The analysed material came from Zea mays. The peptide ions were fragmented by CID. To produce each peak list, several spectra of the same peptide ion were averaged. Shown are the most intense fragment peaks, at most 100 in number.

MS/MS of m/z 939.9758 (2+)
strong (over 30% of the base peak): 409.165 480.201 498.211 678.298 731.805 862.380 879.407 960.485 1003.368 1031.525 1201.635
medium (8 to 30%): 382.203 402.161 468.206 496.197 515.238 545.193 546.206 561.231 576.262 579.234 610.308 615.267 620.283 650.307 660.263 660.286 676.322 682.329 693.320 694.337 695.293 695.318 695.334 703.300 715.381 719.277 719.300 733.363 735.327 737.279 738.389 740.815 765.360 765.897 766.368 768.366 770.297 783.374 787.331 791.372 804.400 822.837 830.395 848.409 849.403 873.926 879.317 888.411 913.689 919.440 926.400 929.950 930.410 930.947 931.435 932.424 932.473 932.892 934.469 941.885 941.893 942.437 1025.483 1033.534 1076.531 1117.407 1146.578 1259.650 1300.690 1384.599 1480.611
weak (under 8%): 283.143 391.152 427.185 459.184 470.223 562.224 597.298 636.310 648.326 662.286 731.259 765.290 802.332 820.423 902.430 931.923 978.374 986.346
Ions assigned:
| m/z | ion |
|---|---|
| 960.485 | y9 |
| 1031.525 | y10 |
| 678.298 | b6 |
| 1201.635 | y12 |
| 804.400 | y7 |
| 931.435 | p-NH3++ |
| 733.363 | y6 |
| 919.440 | b9 |
| 620.283 | y5 |
| 735.327 | b7 |
| 579.234 | b5 |
| 930.947 | p-H2O++ |
| 848.409 | b8 |
| 561.231 | b5-H2O |
| 830.395 | b8-H2O |
| 660.286 | b6-H2O |
| 650.307 | a6 |
| 1146.578 | b12 |
| 1259.650 | b13 |
| 1300.690 | y13 |
| 931.923 | p-NH3++ isotope |
| 902.430 | b9-NH3 |
Leading candidate: GYETQVGLAGVALTDEQK (confidence 0.90)
Modifications: none; Formula: C81H131N21O30; Monoisotopic mass: 1877.9371 Da; Matched intensity: 28%; Stretches of unproven order: G1-Q5, G10-V11, T14-K18